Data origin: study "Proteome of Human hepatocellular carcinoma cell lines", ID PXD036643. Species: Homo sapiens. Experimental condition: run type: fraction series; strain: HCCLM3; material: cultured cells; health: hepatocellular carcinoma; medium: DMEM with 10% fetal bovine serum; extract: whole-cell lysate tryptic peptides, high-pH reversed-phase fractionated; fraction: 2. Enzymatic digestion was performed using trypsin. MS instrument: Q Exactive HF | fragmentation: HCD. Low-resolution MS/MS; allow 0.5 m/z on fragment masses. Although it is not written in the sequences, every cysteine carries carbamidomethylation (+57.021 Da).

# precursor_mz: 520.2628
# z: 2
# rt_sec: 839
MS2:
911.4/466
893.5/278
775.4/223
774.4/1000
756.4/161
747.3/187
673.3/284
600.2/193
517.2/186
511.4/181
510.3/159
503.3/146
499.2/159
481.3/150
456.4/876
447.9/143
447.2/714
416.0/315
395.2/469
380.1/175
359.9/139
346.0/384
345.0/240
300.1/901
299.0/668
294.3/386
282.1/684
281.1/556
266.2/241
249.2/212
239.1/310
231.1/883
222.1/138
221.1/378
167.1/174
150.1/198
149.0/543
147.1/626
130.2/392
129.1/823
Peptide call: KHTYDTFK
Confidence in the match: 0.99
Modified residues: none
Elemental formula: C48H70N12O14
Share of listed intensity explained: 46%
Bond coverage: 7 of 7
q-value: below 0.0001
From protein: Interferon-related developmental regulator 1 (IFRD1, O00458)
Protein positions: 371-378
Species: Homo sapiens
Neutral mass: 1038.511 Da
Order not shown by the fragments: none
Matched peaks: 774.4 [y6]; 456.4 [y7^2]; 129.1 [y1-H2O]; 447.2 [b7^2 or y7-H2O^2]; 147.1 [y1]; 395.2 [y3]; 911.4 [y7]; 294.3 [y2]; 673.3 [y5]; 893.5 [b7]; 266.2 [b2]; 775.4 [y6 M+1]; 249.2 [b2-NH3]; 511.4 [precursor-H2O^2]; 756.4 [y6-H2O]; 510.3 [y4]